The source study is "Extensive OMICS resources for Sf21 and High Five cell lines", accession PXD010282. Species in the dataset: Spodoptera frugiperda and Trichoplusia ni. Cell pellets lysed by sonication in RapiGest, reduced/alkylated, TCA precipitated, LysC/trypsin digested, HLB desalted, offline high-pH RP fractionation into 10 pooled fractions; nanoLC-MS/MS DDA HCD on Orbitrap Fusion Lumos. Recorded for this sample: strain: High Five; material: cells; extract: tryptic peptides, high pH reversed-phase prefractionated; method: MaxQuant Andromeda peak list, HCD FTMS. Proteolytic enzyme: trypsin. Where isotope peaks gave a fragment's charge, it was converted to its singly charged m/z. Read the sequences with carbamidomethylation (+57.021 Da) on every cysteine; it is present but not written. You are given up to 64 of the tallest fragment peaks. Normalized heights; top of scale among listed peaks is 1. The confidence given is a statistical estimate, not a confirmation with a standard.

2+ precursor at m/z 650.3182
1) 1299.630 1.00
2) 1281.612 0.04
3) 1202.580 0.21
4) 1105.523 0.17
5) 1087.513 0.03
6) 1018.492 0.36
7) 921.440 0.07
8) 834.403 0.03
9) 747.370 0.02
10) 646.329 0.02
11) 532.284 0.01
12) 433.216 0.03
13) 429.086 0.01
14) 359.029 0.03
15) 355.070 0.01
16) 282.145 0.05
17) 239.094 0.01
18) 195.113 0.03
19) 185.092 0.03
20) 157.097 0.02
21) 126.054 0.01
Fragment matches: internal VG 157.097, internal PS 185.092, b2 195.113, b3 282.145, y5 433.216, y6 532.284, y7 646.329, y8 747.370, y9 834.403, y10 921.440, y11 1018.492, y12-H2O 1087.513, y12 1105.523, y13 1202.580, prec 1299.630
Putative peptide: PPSPSSTNVGSGGR (99%)
Monoisotopic mass: 1298.6215 Da; Intensity explained: 95%; Cleavages seen: 9 of 13; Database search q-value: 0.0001; From protein: Protein transport protein Sec61 subunit beta (LOC113500970, A0A7E5WBC4); Organism: Trichoplusia ni